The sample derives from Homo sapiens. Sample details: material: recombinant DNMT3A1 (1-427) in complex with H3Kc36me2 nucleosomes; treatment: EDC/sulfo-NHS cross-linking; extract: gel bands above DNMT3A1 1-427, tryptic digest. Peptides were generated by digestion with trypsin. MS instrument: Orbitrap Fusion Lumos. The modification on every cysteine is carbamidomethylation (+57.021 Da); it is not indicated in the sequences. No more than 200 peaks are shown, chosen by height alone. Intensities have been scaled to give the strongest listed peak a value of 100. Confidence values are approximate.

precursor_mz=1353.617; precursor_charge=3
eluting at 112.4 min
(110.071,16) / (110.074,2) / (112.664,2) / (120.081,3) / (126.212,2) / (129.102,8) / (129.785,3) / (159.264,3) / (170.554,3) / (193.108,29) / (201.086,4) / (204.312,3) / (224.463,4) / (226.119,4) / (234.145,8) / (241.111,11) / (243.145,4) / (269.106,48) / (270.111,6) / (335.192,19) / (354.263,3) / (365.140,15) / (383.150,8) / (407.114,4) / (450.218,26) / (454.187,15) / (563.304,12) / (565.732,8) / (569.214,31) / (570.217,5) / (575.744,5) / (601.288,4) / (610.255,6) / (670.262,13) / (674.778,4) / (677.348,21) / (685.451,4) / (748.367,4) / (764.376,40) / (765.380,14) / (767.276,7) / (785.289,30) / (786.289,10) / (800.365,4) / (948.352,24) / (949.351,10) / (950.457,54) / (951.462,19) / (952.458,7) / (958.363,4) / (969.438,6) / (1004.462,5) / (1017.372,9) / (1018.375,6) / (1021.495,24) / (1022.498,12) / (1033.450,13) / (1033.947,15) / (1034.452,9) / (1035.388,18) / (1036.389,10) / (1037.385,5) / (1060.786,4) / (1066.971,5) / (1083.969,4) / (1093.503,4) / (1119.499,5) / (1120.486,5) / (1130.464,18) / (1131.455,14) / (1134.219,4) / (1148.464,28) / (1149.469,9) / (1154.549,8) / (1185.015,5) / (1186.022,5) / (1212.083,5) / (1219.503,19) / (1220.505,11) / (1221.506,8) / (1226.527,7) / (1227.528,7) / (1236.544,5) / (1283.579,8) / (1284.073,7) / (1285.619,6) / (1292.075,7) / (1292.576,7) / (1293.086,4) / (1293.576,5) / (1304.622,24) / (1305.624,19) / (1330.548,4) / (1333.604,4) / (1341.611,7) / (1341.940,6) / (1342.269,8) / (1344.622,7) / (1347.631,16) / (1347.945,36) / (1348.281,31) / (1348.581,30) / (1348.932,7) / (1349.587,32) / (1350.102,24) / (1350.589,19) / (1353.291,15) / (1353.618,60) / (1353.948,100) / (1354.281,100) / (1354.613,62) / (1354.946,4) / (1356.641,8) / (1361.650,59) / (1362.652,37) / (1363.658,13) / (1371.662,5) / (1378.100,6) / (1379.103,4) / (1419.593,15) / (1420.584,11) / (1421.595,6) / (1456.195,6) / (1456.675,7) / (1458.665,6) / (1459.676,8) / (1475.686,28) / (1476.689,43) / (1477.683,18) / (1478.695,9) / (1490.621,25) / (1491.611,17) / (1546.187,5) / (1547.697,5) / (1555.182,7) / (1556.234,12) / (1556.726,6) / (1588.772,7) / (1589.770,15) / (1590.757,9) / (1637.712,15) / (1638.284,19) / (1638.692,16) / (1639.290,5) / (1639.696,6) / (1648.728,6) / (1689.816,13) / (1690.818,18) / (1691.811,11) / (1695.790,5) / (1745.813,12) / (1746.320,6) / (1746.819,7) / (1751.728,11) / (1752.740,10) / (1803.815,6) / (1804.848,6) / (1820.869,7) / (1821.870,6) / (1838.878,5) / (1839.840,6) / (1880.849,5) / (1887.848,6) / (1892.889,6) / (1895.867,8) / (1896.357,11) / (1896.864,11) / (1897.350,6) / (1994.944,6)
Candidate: HMNADTDYSIAEAAFNKGETAMTIN[Deamidated]GPWAWSNIDTSK, 0.95
Modified residues: deamidation on N25
Calculated monoisotopic mass: 4057.8098 Da
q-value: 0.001
Protein match: Maltose/maltodextrin-binding periplasmic protein (malE, P0AEX9)
Position in protein: 229-265
Taxon: Escherichia coli
Measured neutral mass: 4057.829 Da
Stretches of unproven order: H1-M2, K17-E19, P27-W28, S36-K37
Matched peaks: 1354.281 -> prec^3+ iso2 | 1353.948 -> prec^3+ iso1 | 1354.613 -> prec^3+ iso3 | 1353.618 -> prec^3+ | 1361.650 -> y12 | 950.457 -> y8 | 269.106 -> b2 | 1476.689 -> y13 | 764.376 -> y7 | 1362.652 -> y12 iso1 | 1347.945 -> prec-NH3^3+ | 1349.587 -> b25^2+ | 569.214 -> b5 | 1348.281 -> prec-NH3^3+ iso1 | 785.289 -> b7 | 1148.464 -> b10 | 450.218 -> y4 | 1490.621 -> b14 | 948.352 -> b8 | 1021.495 -> y9 | 1304.622 -> y11 | 677.348 -> y6 | 951.462 -> y8 iso1 | 335.192 -> y3 | 1219.503 -> b11 | 1305.624 -> y11 iso1 | 1477.683 -> y13 iso1 | 1690.818 -> y15 | 1130.464 -> b10-H2O | 1035.388 -> b9 | 110.071 -> H immonium | 1637.712 -> b15 | 1589.770 -> y14 | 1419.593 -> b13 | 1033.947 -> b19^2+ iso1 | 365.140 -> b3-H2O | 454.187 -> b4 | 765.380 -> y7 iso1 | 670.262 -> b6 | 1033.450 -> b19^2+ | 1363.658 -> y12 iso2 | 563.304 -> y5 | 1556.234 -> y29^2+ | 1022.498 -> y9 iso1 | 1745.813 -> y32^2+ | 1691.811 -> y15 iso1 | 1420.584 -> b13 iso1 | 1896.864 -> y35^2+ iso2 | 1896.357 -> y35^2+ iso1 | 1220.505 -> b11 iso1 | 241.111 -> a2 | 1751.728 -> b16 | 786.289 -> b7 iso1 | 1752.740 -> b16 iso1 | 1036.389 -> b9 iso1 | 949.351 -> b8 iso1 | 1034.452 -> b19^2+ iso2 | 1149.469 -> b10 iso1 | 1478.695 -> y13 iso2 | 1017.372 -> b9-H2O | 1283.579 -> b24-NH3^2+ | 129.102 -> y1-H2O | 383.150 -> b3 | 1154.549 -> y21^2+ | 1221.506 -> b11 iso2 | 234.145 -> y2 | 565.732 -> b10-H2O^2+ | 1459.676 -> y13-H2O iso1 | 1895.867 -> y35^2+ | 1284.073 -> b24-NH3^2+ iso1 | 1292.576 -> b24^2+ iso1 | 1746.819 -> y32^2+ iso2 | 1292.075 -> b24^2+ | 1555.182 -> b29^2+ | 952.458 -> y8 iso2 | 767.276 -> b7-H2O | 1226.527 -> b23-H2O^2+ | 1344.622 -> y12-NH3 | 610.255 -> b11^2+ | 1018.375 -> b9-H2O iso1 | 1892.889 -> y17 | 1458.665 -> y13-H2O | 1803.815 -> y16-H2O | 1421.595 -> b13 iso2 | 1456.195 -> y27^2+ | 1746.320 -> y32^2+ iso1 | 1897.350 -> y35^2+ iso3 | 270.111 -> internal N[Deamidated]GP | 1556.726 -> y29^2+ iso1 | 1378.100 -> b26^2+ | 1119.499 -> b21^2+ | 1293.576 -> b24^2+ iso3 | 1004.462 -> y9-NH3 | 1185.015 -> b22^2+ | 1037.385 -> b9 iso2 | 570.217 -> b5 iso1 | 1546.187 -> b29-H2O^2+ | 243.145 -> internal NK | 1330.548 -> b12-H2O | 1293.086 -> b24^2+ iso2 | 674.778 -> b12^2+ | 201.086 -> internal AE | 1083.969 -> b20^2+ | 120.081 -> F immonium